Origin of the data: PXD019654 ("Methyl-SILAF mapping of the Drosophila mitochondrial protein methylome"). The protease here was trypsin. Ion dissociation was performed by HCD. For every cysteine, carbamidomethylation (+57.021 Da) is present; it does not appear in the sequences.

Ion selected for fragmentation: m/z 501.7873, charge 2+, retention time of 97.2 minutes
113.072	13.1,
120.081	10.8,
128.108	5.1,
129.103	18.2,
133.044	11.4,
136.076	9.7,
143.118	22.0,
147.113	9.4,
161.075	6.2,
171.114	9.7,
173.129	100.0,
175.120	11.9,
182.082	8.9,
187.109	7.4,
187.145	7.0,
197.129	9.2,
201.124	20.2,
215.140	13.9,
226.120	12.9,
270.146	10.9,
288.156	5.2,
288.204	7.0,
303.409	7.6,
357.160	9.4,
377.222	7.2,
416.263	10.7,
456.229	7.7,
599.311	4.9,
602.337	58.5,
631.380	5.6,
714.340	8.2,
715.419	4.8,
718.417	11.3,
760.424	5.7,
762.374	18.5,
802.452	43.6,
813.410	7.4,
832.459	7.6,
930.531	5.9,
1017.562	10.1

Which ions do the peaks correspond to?
mz,ion
147.113,y1 +K
377.222,y3 +MV
602.337,y5 +PQ
715.419,y6 +L
802.452,y7 +S
201.124,b2 +SI
288.156,b3 +S
129.103,y1-H2O
270.146,b3-H2O
173.129,a2
226.120,int. PQ
357.160,int. PQM
456.229,int. PQMV

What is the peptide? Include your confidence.
SISLPQMVK, probability 0.99

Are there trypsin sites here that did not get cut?
Missed sites: 0.

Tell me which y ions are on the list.
y1, y3, y5, y6 and y7.

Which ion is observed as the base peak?
m/z 173.129 is labelled a2, which refers to the first 2 residues (SI), charge 1+, minus CO.

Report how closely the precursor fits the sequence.
theoretical_mz=501.7863; error=+2.1 ppm.